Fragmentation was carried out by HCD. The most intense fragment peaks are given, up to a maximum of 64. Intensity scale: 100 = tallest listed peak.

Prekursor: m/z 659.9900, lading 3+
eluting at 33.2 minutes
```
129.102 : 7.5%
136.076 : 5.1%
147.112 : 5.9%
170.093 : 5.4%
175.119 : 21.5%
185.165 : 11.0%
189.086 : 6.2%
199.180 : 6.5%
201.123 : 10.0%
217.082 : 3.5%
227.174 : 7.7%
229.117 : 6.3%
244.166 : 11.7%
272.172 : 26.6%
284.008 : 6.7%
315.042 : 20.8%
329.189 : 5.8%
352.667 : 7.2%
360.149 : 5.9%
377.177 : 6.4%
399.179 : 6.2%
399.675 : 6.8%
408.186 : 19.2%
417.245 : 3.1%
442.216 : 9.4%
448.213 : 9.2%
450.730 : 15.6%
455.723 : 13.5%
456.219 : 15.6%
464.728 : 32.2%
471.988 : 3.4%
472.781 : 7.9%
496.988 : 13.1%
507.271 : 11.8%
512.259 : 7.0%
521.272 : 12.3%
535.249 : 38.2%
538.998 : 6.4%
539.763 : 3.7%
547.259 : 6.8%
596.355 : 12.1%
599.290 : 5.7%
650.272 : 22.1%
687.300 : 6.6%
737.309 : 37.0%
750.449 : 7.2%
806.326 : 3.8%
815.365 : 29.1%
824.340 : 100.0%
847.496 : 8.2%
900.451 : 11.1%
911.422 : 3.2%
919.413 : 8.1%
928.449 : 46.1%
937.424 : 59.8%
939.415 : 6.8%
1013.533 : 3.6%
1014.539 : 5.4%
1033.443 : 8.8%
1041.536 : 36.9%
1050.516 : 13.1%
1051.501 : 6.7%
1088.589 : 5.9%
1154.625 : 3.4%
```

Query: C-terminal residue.
Arginine, R.

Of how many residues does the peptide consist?
18 residues long.

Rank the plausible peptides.
SEGRQEQLLLSSDSASDR
ID confidence: high, 99%

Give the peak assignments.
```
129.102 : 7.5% ?
136.076 : 5.1% ?
147.112 : 5.9% ?
170.093 : 5.4% ?
175.119 : 21.5% y1
185.165 : 11.0% ?
189.086 : 6.2% a2
199.180 : 6.5% int(LL-CO)
201.123 : 10.0% int(LS)
217.082 : 3.5% b2
227.174 : 7.7% int(LL)
229.117 : 6.3% ?
244.166 : 11.7% ?
272.172 : 26.6% ?
284.008 : 6.7% ?
315.042 : 20.8% ?
329.189 : 5.8% ?
352.667 : 7.2% ?
360.149 : 5.9% y3-NH3
377.177 : 6.4% y3
399.179 : 6.2% b7-H2O 2+
399.675 : 6.8% b7-NH3 2+
408.186 : 19.2% b7 2+
417.245 : 3.1% ?
442.216 : 9.4% ?
448.213 : 9.2% y4
450.730 : 15.6% ?
455.723 : 13.5% b8-H2O 2+
456.219 : 15.6% b8-NH3 2+
464.728 : 32.2% b8 2+
471.988 : 3.4% ?
472.781 : 7.9% ?
496.988 : 13.1% ?
507.271 : 11.8% ?
512.259 : 7.0% b9-H2O 2+
521.272 : 12.3% b9 2+
535.249 : 38.2% y5
538.998 : 6.4% ?
539.763 : 3.7% ?
547.259 : 6.8% ?
596.355 : 12.1% ?
599.290 : 5.7% ?
650.272 : 22.1% y6
687.300 : 6.6% b6
737.309 : 37.0% y7
750.449 : 7.2% ?
806.326 : 3.8% y8-H2O
815.365 : 29.1% b7
824.340 : 100.0% y8
847.496 : 8.2% ?
900.451 : 11.1% a8
911.422 : 3.2% b8-NH3
919.413 : 8.1% y9-H2O
928.449 : 46.1% b8
937.424 : 59.8% y9
939.415 : 6.8% ?
1013.533 : 3.6% a9
1014.539 : 5.4% ?
1033.443 : 8.8% ?
1041.536 : 36.9% b9
1050.516 : 13.1% y10
1051.501 : 6.7% ?
1088.589 : 5.9% ?
1154.625 : 3.4% b10
```

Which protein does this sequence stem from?
Rho guanine nucleotide exchange factor 16 (ARHGEF16, Q5VV41), residues 591 to 608.

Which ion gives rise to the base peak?
m/z 824.340 corresponds to y8, i.e. the last 8 residues (SSDSASDR), charge 1+.